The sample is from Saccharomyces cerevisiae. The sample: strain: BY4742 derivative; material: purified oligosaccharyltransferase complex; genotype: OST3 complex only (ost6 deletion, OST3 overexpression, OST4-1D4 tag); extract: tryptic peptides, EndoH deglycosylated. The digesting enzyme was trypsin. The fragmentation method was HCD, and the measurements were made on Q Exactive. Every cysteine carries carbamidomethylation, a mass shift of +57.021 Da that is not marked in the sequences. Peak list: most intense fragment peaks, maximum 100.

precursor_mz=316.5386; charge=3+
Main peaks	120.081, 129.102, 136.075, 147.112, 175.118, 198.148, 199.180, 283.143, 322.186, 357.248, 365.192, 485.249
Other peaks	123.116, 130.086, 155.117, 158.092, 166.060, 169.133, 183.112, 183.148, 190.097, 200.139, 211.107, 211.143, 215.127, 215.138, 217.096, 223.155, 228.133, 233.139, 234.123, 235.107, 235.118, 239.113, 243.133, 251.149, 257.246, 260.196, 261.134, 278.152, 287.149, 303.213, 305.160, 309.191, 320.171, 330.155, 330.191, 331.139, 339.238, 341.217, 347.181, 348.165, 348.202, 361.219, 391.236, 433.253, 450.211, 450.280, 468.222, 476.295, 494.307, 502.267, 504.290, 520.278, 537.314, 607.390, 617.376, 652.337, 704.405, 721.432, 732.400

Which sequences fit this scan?
LINLHPLK
Match confidence: 0.99

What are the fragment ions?
y1 at 147.112 | y2 at 260.196 | y3 at 357.248 | y4 at 494.307 | y5 at 607.390 | y6 at 721.432 | y6^2+ at 361.219 | b3 at 341.217 | y1-H2O at 129.102 | y1-NH3 at 130.086 | y3-H2O at 339.238 | y4-H2O at 476.295 | y6-NH3 at 704.405 | a2 at 199.180

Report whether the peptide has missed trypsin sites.
No missed sites.

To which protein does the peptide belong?
Protein phosphatase 1 regulatory subunit SDS22 (SDS22, P36047), residues 196 to 203.

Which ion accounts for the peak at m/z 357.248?
It is y3 at m/z 357.248: the last 3 residues (PLK), charge 1+.

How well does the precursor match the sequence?
Calculated m/z 316.5394 implies an error of -2.5 ppm.